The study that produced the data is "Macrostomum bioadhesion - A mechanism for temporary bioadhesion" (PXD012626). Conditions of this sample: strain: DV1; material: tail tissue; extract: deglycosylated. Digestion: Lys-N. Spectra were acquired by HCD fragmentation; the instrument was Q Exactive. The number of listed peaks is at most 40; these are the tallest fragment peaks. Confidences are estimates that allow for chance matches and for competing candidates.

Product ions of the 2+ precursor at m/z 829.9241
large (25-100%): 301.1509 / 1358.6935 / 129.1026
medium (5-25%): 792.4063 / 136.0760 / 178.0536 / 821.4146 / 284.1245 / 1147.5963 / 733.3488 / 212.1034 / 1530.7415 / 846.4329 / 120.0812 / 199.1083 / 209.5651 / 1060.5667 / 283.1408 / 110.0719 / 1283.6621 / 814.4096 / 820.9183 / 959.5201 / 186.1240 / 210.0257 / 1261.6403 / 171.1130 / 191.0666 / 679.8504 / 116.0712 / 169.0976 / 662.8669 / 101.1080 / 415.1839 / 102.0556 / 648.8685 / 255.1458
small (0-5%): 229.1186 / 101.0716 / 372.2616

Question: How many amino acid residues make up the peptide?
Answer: It contains 16 residues.

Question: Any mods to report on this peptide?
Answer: Modifications to report: none.

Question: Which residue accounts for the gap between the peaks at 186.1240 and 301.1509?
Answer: The step is 115.0269; aspartate (D) has residue mass 115.0269 and matches it.

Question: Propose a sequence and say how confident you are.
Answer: {"KGDPNSTIIRELGSDG": 0.99}

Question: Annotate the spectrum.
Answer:
101.1080 a1+
102.0556 imm E
169.0976 b2-NH3+
171.1130 int LG
186.1240 b2+
191.0666 y2+
212.1034 int PN
283.1408 b3-H2O+
284.1245 b3-NH3+
301.1509 b3+
662.8669 b12++
679.8504 y13++
733.3488 y7+
792.4063 b15++
820.9183 prec-H2O++
821.4146 prec-NH3++
846.4329 y8+
959.5201 y9+
1060.5667 y10+
1147.5963 y11+
1261.6403 y12+
1358.6935 y13+
1530.7415 y15+

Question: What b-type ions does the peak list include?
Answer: b2, b3, b12 and b15.